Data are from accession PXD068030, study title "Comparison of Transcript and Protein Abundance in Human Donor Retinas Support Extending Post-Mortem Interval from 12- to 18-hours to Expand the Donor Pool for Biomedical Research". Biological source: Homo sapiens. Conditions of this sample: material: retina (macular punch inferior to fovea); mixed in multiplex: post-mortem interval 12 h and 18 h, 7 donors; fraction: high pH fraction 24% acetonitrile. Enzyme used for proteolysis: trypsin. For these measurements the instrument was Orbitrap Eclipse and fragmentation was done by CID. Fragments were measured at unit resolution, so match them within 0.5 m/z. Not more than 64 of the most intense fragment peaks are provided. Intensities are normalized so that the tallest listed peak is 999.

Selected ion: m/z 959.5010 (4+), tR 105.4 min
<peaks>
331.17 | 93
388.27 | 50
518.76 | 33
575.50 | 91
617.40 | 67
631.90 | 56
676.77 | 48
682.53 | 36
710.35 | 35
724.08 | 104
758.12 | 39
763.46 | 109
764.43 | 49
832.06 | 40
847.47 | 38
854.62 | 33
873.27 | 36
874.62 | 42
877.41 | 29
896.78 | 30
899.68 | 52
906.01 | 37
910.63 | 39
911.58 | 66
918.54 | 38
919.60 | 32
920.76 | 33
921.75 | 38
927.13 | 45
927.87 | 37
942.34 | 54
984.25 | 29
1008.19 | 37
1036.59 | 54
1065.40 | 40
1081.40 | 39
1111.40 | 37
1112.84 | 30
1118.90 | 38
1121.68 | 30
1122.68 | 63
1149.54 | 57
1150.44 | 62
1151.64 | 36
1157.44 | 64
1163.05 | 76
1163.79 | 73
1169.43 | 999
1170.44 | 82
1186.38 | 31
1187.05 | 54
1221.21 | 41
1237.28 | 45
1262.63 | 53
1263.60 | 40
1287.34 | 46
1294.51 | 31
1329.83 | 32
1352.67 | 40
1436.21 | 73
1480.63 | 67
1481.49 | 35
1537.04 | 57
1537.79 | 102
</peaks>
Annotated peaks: y3 at 331.17 | y4 at 763.46 | y15 2+ at 1008.19 | y18 2+ at 1186.38 | y20 2+ at 1287.34 | b7 at 1036.59 | b8 at 1149.54 | b8 2+ at 575.50 | b9 at 1262.63 | b21 2+ at 1329.83 | b11-H2O 2+ at 724.08 | y4 13C at 764.43 | b9 13C at 1263.60
Rank 1: [TMTpro]-SSSQQDVILTTQDIFEDDIFATEAIK[TMTpro]PSQ (prob. 90%)
Modifications: a TMTpro tag on the N-terminus and a TMTpro tag on K26
Chemical formula: C156[13C]14H270N36[15N]4O59
Calculated monoisotopic mass: 3833.9708 Da
Precursor error: +1.1 ppm
Backbone bonds with an ion: 8 of 28
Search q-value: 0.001
From protein: WASH complex subunit 2C (WASHC2C, Q9Y4E1)
Position in protein: 1221-1249
Protein's organism: Homo sapiens
Specificity: one end was not made by the enzyme
Order not fixed by the main ion series: S1-V7, Q12-I14, F15-A21, T22-I25, P27-Q29